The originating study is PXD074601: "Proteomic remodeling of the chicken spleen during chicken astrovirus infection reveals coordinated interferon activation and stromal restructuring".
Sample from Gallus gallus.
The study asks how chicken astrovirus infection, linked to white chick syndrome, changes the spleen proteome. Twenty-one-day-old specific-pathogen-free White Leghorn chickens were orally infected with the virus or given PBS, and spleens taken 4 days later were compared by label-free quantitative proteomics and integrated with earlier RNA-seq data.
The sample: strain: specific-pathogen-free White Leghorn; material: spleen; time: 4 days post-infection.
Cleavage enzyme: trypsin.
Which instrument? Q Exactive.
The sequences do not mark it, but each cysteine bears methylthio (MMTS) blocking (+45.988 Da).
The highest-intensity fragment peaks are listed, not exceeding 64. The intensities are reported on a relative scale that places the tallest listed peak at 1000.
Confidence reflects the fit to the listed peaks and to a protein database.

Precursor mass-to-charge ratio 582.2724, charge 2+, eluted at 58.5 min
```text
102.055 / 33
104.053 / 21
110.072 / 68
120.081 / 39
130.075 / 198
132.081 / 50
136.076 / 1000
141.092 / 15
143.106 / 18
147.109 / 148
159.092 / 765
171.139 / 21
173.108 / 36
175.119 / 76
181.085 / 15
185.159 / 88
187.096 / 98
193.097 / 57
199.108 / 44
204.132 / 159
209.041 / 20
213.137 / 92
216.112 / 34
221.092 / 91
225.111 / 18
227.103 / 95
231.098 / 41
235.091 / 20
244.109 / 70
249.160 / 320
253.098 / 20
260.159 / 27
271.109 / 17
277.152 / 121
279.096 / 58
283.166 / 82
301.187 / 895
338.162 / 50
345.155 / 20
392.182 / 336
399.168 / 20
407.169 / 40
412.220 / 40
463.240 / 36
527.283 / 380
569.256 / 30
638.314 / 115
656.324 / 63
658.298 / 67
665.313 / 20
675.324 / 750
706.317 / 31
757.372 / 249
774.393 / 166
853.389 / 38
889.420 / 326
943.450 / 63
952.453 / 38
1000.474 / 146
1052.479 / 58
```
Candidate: YGWTEPEPGK
Confidence in the match: very high
Modified residues: none; Elemental formula: C54H74N12O17; Monoisotopic mass: 1162.5295 Da; Bonds covered: 7 of 9; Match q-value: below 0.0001; Measured neutral mass: 1162.530 Da
Ions assigned: 204.132 is y2+; 301.187 is y3+; 527.283 is y5+; 656.324 is y6+; 757.372 is y7+; 943.450 is y8+; 1000.474 is y9+; 221.092 is b2+; 407.169 is b3+; 412.220 is y4-H2O+; 638.314 is y6-H2O+; 193.097 is a2+; 199.108 is int EP-CO; 216.112 is int GW-CO; 227.103 is int EP; 231.098 is int TE; 244.109 is int GW; 345.155 is int GWT; 102.055 is immonium E; 136.076 is immonium Y; 159.092 is immonium W